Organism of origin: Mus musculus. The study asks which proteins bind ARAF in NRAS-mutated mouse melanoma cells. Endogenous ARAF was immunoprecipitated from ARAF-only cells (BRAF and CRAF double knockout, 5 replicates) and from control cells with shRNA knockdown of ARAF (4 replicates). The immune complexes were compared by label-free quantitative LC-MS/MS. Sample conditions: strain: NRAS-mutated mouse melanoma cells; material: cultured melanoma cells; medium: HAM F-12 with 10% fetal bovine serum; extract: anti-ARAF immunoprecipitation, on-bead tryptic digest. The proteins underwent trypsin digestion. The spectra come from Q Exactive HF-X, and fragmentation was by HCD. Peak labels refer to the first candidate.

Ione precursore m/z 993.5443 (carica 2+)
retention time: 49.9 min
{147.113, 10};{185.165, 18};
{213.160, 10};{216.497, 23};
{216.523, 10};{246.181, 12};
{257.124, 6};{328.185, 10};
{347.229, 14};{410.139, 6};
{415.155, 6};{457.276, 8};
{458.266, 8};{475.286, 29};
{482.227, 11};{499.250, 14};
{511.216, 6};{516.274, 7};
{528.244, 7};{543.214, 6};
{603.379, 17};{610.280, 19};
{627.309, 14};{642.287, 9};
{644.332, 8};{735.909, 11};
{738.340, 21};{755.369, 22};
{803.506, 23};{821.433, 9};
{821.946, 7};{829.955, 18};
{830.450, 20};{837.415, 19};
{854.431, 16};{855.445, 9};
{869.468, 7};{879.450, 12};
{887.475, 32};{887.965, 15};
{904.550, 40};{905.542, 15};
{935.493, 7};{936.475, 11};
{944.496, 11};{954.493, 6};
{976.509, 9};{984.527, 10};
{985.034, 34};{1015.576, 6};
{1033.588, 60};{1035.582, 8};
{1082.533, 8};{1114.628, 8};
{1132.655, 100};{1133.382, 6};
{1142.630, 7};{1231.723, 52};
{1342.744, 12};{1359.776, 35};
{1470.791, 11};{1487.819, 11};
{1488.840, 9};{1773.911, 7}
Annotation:
1132.655 y10
1033.588 y9
1231.723 y11
904.550 y8
1359.776 y12
985.034 prec-17^2+
887.475 y16^2+
475.286 y4
803.506 y7
755.369 b7
738.340 b7-17
830.450 y15^2+ isotope
610.280 b6-17
837.415 b8-17
185.165 a2
829.955 y15^2+
603.379 y5
854.431 b8
627.309 b6
499.250 b5
347.229 y3
1342.744 y12-17
246.181 y2
1487.819 y13
482.227 b5-17
936.475 b9-17
735.909 y13-17^2+
1470.791 y13-17
147.113 y1
213.160 b2
328.185 b3
984.527 prec-18^2+
821.433 y15-17^2+
457.276 y4-18
1082.533 b10
1114.628 y10-18
458.266 y4-17
935.493 b9-18
1773.911 y16
257.124 internal-QQ
1015.576 y9-18
415.155 internal-N(deam)GNQ
Call: VLN(deam)GNQQVVETSLKQTVK (confidence 0.99)
Mods: deamidation on N3
Chemical formula: C85H148N24O30
Monoisotopic mass: 1985.0793 Da
Precursor error: -2.7 ppm
Matched intensity: 80%
Bond coverage: 14 of 17
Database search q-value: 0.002
From protein: FMR1-interacting protein NUFIP2 (Nufip2, Q5F2E7)
Location: 124-141
Organism: Mus musculus